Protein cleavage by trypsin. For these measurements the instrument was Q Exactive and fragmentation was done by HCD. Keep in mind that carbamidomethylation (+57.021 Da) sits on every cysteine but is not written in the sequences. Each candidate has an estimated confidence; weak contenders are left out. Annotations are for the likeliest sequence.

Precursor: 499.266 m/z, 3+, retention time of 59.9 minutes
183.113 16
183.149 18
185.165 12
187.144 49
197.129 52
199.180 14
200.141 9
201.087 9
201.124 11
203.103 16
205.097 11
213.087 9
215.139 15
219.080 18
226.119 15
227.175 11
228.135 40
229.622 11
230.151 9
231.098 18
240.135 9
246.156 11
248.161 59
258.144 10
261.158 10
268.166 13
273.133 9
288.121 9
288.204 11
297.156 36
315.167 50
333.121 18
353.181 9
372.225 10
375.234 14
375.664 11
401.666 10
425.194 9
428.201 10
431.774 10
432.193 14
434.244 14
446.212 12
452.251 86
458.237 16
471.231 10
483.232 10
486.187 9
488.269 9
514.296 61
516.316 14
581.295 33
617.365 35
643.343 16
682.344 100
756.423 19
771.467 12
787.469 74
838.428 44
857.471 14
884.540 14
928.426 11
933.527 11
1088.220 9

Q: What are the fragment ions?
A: 200.141 [a2], 228.135 [b2], 230.151 [y2-H2O], 240.135 [int GVT-H2O], 248.161 [y2], 258.144 [int GVT], 288.121 [int TEG], 297.156 [b3-H2O], 315.167 [b3], 333.121 [int NSM], 428.201 [b4-H2O], 432.193 [int NSMV], 434.244 [y4-H2O], 446.212 [b4], 452.251 [y4], 581.295 [y5], 682.344 [y6], 838.428 [y8]

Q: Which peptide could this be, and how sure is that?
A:
  LNSMVIGVTEGFTK: 0.99

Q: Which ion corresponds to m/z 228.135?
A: The ion observed at m/z 228.135 is b2. It represents the first 2 residues (LN), charge 1+.

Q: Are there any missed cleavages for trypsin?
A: Zero missed sites.